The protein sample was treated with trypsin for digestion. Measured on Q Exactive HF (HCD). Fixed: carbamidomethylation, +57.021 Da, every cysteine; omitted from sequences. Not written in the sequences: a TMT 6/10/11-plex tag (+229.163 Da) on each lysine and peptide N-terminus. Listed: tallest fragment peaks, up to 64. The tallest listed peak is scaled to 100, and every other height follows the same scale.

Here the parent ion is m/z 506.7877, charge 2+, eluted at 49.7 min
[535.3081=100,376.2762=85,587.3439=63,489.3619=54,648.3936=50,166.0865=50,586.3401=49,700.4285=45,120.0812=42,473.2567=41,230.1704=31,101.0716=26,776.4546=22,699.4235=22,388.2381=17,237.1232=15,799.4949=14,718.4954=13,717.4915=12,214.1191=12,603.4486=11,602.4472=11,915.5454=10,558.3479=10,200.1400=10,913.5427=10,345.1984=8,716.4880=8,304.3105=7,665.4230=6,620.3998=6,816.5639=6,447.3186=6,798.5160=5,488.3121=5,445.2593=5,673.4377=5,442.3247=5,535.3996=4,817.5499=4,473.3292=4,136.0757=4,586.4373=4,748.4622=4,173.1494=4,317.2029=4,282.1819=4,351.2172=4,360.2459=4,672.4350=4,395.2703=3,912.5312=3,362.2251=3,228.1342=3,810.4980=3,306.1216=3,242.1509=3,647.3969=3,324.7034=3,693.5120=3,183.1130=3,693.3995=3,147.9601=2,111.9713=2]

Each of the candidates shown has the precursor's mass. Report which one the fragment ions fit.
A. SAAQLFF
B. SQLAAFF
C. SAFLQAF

C
b and y ions matched to peaks: 5 for A, 5 for B and 7 for C.

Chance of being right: 98%
Ions assigned:
535.3081 b(3)
648.3936 b(4)
166.0865 y(1)
120.0812 imm F
230.1704 tag ion
101.0716 imm Q
776.4546 b(5)
388.2381 b(2)
237.1232 y(2)
620.3998 a(4)
317.2029 b(1)
360.2459 a(2)